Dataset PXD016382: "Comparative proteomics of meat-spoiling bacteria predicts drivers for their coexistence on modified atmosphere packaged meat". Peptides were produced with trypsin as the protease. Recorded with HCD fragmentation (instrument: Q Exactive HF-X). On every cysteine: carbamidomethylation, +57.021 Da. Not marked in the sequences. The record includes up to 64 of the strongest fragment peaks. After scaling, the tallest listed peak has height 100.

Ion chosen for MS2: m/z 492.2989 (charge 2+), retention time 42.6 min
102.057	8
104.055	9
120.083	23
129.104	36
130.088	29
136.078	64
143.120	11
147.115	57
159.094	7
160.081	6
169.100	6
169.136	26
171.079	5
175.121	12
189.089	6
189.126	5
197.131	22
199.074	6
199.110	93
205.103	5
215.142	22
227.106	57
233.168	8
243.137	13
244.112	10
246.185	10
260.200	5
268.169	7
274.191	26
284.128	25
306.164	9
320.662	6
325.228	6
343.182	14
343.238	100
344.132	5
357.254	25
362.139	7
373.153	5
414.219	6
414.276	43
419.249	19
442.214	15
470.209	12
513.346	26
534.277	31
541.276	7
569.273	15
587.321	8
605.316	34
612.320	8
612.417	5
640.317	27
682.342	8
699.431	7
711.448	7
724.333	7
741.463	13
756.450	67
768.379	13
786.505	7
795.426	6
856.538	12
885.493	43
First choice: LEEVGVPIK (confidence 0.98)
PTMs: none; Calculated monoisotopic mass: 982.5699 Da; Precursor error: +13.6 ppm; Explained intensity: 19%; Cleavages seen: 6 of 8; Protein's organism: Carnobacterium maltaromaticum; Precursor neutral mass: 982.583 Da
Fragment ions: 147.12: y1, 129.10: y1-18, 130.09: y1-17, 513.35: y5, 357.25: y3, 215.14: a2, 243.14: b2, 741.46: y7, 102.06: imm E, 612.42: y6, 260.20: y2
Likely also present: ESYADLMR/2 at m/z 492.73, with 175.12: y1, 306.16: y2, 419.25: y3, 534.28: y4, 605.32: y5, 768.38: y6